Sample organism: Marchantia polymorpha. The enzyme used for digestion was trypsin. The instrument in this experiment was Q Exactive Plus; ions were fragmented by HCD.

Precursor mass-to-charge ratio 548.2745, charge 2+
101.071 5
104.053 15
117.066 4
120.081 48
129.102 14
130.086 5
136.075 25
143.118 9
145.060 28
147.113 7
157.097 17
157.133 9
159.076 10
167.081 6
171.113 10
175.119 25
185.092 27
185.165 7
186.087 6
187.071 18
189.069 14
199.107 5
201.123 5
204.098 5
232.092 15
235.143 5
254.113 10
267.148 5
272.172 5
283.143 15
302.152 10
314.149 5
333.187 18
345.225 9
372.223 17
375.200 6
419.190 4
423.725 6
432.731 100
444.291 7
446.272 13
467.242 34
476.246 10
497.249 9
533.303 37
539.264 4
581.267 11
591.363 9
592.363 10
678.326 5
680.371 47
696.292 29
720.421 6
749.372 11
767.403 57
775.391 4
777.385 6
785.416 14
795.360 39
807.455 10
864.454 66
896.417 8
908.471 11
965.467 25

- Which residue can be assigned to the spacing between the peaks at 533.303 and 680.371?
  For a gap of 147.068, the match is phenylalanine (F), with residue mass 147.068.

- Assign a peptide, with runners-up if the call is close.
    SGSPSFSIGTR	high

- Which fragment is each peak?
  117.066 (a2), 120.081 (immonium F), 143.118 (internal IG-CO), 145.060 (b2), 157.097 (internal SP-CO), 159.076 (internal GT), 167.081 (internal SP-H2O), 171.113 (internal IG), 175.119 (y1), 185.092 (internal SP), 201.123 (internal SI), 204.098 (a3), 232.092 (b3), 333.187 (y3), 375.200 (y7-H2O(2+)), 419.190 (internal SPSF), 423.725 (y8-H2O(2+)), 432.731 (y8(2+)), 446.272 (y4), 467.242 (y9-H2O(2+)), 476.246 (y9(2+)), 533.303 (y5), 539.264 (precursor-H2O(2+)), 680.371 (y6), 767.403 (y7), 864.454 (y8)

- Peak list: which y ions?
  y1, y3, y4, y5, y6, y7, y8 and y9.

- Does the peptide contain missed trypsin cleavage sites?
  None present.

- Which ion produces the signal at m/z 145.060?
  For m/z 145.060, the assignment is b2: the first 2 residues (SG), charge 1+.